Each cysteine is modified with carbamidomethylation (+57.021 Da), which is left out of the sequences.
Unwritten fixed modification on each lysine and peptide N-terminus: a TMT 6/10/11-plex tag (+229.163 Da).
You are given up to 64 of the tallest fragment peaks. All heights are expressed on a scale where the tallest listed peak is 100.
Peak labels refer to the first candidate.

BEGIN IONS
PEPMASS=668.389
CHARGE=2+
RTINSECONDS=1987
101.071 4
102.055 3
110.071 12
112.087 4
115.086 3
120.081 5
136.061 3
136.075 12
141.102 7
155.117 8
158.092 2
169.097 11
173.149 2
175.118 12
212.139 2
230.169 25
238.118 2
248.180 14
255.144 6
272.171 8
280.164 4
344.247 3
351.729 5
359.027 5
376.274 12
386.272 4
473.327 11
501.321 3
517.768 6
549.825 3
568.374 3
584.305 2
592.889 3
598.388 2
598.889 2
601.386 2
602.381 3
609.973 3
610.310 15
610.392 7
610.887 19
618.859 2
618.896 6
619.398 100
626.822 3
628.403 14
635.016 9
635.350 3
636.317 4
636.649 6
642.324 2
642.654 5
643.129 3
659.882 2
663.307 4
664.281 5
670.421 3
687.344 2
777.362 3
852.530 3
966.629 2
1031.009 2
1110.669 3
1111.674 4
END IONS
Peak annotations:
- 175.118: y1 +R
- 272.171: y2 +P
- 670.421: y6
- 386.272: b1 +R
- 158.092: y1-NH3
- 255.144: y2-NH3
- 852.530: y8-H3PO4
- 568.374: b3-H3PO4
- 966.629: b7-H3PO4
- 619.398: parent-H3PO4++
- 659.882: parent-NH3++
- 112.087: imm R-NH3
- 230.169: cleaved tag
Ranked matches:
* RIS[+79.9663]IATIPR: highly likely, 95%
Calculated mass: 1334.7638 Da; Explained intensity: 39%; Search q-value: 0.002; Neutral mass: 1334.763 Da; Stretches of unproven order: I2-S3, I4-I7

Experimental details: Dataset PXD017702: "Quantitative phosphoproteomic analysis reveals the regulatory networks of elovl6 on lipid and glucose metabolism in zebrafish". The sample comes from Danio rerio. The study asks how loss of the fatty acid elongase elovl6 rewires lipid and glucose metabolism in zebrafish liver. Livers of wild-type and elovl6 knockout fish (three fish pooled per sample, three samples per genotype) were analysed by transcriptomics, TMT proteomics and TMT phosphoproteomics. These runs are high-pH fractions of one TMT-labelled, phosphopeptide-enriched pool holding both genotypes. The sample: material: liver; extract: IMAC phosphopeptide enrichment; tmt mix: wild type and elovl6 knockout livers. Digest: trypsin. The mass spectrometer used was Q Exactive Plus, with HCD as the fragmentation method.